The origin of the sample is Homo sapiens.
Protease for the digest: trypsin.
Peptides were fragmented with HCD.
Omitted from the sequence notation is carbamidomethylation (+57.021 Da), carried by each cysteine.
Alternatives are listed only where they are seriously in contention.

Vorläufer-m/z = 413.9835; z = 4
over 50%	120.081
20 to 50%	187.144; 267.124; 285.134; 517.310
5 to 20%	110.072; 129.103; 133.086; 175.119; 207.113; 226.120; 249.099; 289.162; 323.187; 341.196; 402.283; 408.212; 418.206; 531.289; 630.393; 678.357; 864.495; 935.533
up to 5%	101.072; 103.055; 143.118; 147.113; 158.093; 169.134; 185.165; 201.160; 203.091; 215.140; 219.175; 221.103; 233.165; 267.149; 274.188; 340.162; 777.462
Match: TLNNKFASFIDKVR
Probability correct: 0.90
Modifications: none; Chemical formula: C75H121N21O21; Precursor mass error: +0.2 ppm; Intensity explained: 47%
Peak identities: Imm-F = 120.081 | y1-NH3 = 158.093 | y1 = 175.119 | a2 = 187.144 | b2 = 215.140 | y2 = 274.188 | y3 = 402.283 | y4 = 517.310 | y5 = 630.393 | y6 = 777.462 | y7 = 864.495 | y8 = 935.533